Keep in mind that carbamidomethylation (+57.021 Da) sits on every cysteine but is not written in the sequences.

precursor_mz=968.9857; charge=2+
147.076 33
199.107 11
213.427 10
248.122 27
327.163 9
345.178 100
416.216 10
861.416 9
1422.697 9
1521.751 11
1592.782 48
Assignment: IAQHAAASEVLTDDVAPTQ (0.90)
Mods: none
Matched intensity: 97%
Bonds covered: 5 of 18
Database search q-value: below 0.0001
Stretches of unproven order: I1-D14
Assignments: 147.076 y1, 199.107 int. PT, 248.122 y2, 327.163 y3-H2O, 345.178 y3, 416.216 y4, 861.416 b9-H2O, 1422.697 b14, 1521.751 b15, 1592.782 b16

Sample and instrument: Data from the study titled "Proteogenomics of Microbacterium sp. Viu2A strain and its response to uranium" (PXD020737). This one is from Microbacterium sp. Cleavage enzyme: trypsin. MS used: Q Exactive HF.